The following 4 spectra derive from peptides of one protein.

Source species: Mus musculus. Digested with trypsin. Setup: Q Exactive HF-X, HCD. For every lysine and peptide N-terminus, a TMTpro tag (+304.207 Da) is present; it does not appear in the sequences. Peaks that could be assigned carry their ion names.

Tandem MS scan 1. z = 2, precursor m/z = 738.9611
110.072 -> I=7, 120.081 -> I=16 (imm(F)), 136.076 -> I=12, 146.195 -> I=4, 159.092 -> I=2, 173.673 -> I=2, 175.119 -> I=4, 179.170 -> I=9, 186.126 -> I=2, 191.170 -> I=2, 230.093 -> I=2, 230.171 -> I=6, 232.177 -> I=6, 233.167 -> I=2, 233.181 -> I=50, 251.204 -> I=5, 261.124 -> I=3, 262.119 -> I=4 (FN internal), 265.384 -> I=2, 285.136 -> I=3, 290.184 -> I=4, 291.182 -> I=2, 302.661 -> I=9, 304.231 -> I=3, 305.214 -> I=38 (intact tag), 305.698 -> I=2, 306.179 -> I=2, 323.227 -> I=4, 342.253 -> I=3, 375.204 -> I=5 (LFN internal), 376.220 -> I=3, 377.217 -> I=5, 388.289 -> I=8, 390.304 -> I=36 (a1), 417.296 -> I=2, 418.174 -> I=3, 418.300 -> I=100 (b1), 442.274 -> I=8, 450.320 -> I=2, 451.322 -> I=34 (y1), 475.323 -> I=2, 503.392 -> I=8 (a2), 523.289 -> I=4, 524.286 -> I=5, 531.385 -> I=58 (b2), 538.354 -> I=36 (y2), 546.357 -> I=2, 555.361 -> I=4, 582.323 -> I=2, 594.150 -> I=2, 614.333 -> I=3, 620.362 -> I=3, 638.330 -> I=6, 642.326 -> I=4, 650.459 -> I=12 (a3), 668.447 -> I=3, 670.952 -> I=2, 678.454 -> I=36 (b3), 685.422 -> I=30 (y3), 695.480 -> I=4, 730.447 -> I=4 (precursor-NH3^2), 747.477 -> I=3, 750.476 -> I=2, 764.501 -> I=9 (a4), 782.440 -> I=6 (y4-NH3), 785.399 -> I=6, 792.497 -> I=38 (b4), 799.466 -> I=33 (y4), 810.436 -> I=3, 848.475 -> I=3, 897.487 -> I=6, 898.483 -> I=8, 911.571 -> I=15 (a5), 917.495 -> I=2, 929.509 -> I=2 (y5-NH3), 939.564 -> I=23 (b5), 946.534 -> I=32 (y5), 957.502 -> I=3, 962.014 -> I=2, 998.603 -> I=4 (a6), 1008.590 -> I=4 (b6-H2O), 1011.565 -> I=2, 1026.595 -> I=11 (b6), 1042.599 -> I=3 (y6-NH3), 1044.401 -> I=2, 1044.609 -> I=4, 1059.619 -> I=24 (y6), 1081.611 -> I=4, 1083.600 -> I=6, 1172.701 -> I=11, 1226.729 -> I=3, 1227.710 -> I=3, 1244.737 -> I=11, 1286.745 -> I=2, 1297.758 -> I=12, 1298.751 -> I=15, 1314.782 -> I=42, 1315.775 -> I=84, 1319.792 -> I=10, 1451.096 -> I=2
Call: LLFNFSK, probability 0.99

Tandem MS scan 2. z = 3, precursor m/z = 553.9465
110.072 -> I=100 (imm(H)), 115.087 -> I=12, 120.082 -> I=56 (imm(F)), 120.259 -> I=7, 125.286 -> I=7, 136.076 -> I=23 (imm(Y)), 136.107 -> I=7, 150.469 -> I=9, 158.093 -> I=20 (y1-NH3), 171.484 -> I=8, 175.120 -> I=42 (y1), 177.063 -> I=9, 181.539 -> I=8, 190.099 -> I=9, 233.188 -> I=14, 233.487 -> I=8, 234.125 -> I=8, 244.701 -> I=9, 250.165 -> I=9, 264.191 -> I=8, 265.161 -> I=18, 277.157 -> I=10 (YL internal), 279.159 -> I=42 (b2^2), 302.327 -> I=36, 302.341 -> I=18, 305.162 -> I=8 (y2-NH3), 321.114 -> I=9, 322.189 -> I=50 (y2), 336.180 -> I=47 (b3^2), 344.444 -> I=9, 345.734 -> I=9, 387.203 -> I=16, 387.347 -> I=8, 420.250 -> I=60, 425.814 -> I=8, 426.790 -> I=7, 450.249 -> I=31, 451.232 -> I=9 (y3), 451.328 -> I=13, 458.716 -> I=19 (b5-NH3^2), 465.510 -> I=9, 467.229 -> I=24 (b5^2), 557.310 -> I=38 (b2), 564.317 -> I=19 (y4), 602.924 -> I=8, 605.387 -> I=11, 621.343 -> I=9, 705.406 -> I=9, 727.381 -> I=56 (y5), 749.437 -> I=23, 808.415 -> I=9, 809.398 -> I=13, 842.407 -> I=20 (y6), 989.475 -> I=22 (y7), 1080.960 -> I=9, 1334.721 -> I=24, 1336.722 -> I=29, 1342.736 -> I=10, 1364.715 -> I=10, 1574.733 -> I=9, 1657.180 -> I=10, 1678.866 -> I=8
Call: DHNFDYLEFR, probability 0.99

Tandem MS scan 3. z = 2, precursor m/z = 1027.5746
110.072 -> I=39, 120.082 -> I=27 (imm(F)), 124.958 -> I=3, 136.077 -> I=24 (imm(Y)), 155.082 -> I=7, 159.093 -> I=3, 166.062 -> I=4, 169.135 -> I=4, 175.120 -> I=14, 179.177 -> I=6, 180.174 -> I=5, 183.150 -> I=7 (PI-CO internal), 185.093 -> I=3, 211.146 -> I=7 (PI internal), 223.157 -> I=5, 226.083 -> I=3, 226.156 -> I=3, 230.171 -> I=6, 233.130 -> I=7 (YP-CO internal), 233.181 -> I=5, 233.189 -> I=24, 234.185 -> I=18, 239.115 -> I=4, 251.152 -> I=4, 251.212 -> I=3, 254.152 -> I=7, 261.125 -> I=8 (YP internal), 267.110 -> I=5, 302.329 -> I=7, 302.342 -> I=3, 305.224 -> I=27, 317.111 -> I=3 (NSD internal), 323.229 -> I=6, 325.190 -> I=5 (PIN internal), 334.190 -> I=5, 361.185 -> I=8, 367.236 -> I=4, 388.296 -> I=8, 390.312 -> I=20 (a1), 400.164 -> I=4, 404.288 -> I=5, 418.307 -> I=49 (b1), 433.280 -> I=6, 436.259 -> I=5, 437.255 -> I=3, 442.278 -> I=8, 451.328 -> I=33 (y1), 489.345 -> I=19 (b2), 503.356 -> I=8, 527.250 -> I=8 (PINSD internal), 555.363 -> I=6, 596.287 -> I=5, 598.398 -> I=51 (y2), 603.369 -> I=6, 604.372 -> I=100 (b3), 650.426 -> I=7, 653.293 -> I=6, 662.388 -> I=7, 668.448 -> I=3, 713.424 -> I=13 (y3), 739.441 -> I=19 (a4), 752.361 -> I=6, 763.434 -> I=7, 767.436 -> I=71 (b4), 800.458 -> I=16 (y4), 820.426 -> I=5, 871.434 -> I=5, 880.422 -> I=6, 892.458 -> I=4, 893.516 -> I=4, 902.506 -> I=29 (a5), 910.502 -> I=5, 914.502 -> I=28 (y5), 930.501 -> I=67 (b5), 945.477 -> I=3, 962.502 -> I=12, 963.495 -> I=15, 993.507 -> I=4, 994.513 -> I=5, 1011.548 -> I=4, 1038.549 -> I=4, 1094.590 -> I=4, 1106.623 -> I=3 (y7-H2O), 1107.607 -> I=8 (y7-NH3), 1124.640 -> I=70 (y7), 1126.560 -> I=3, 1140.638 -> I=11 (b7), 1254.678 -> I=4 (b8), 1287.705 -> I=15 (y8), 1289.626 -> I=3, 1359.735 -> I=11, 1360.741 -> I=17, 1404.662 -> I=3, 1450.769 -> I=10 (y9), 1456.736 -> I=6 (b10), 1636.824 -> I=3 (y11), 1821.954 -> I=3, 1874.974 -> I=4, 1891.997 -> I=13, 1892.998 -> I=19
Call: LADYYPINSDFK, probability 0.99

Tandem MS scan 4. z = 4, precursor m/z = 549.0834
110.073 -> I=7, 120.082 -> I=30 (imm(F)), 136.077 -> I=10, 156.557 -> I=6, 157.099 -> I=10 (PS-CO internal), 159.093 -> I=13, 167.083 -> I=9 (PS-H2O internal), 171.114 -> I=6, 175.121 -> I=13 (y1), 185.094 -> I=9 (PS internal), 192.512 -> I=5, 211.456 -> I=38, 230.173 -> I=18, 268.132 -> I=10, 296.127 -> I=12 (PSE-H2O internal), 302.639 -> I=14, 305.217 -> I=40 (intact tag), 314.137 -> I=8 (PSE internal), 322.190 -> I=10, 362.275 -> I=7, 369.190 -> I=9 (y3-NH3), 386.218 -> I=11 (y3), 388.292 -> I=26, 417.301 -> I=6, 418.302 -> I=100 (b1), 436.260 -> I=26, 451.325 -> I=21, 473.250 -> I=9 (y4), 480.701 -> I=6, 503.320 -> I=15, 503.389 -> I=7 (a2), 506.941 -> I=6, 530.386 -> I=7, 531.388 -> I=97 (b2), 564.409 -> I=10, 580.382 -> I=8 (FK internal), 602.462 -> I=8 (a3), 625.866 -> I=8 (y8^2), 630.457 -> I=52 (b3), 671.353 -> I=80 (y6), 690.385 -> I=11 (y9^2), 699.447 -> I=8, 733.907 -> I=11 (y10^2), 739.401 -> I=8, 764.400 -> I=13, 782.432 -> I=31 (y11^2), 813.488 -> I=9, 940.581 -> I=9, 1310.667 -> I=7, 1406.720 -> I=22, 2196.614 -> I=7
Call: LIVPSEFKPTSPNR, probability 0.99

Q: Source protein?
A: Electrogenic sodium bicarbonate cotransporter 1 (Slc4a4, O88343).

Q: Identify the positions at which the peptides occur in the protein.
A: LLFNFSK (538-544), DHNFDYLEFR (545-554), LADYYPINSDFK (607-618), LIVPSEFKPTSPNR (753-766).

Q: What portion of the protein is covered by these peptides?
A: The protein has 1079 residues and they cover 43 of them (4%).